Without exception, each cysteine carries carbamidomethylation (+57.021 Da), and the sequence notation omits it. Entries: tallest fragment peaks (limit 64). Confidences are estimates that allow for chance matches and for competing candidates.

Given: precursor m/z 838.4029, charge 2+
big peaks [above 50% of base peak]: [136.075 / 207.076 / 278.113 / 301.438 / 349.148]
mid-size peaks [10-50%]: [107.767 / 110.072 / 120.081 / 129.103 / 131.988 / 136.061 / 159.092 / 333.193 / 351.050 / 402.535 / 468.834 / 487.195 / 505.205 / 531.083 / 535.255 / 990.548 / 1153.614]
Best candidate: [+43.0058]-YAASSYLALSASDWK, probability 40%; another sequence or form, probability 60%
Precursor neutral mass: 1674.791 Da
Assignments: y2 +WK = 333.193 | y4 +SD = 535.255 | b1 +[+43.0058]-Y = 207.076 | b2 +A = 278.113 | b3 +A = 349.148 | y1-H2O = 129.103 | b5-H2O = 505.205 | imm. Y = 136.075 | imm. W = 159.092

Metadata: The sample was obtained from Sus scrofa domesticus. Digested with trypsin. MS2 spectra: HCD, acquired on Q Exactive HF.